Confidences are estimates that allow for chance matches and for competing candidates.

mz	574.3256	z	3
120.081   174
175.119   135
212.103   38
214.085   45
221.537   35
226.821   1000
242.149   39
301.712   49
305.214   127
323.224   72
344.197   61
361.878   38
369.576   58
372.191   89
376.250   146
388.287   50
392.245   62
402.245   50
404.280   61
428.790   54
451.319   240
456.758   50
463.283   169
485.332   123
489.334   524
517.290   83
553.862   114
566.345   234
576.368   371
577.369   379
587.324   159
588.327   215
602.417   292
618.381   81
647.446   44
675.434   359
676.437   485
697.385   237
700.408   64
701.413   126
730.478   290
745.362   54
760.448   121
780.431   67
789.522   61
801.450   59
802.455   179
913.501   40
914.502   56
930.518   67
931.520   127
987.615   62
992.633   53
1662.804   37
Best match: [TMTpro]-ALIQFM[Oxidation]MDK[TMTpro], 98%
Chemical formula: C65[13C]14H131N13[15N]4O20S2 | Theoretical neutral mass: 1719.9549 Da | Error: +0.1 ppm | Share of listed intensity explained: 28% | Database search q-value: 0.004 | Protein match: Serine--tRNA ligase (serS, Q6MRK1) | Protein positions: 183-191 | Taxon: Bdellovibrio bacteriovorus | Neutral mass: 1719.955 Da | Order taken from the database: F5-M6
What each peak is:
489.334	b(2)
602.417	b(3)
730.478	b(4)
451.319	y(1)
697.385	y(3)
566.345	y(2)
120.081	immonium F
376.250	b(1)
305.214	whole tag

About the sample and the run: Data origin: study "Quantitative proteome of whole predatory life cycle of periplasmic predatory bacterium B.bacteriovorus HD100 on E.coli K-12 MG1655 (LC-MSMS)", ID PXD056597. Taxonomy: Bdellovibrio bacteriovorus HD100. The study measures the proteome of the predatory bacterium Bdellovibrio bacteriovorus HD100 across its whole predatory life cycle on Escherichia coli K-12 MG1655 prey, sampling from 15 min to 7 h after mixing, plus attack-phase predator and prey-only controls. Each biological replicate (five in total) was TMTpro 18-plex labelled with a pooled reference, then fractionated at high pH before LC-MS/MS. Sample details: strain: HD100 and K-12 MG1655; material: cell pellet; genotype: wild type; medium: Ca/HEPES buffer. Digest: trypsin. The data come from Orbitrap Fusion Lumos.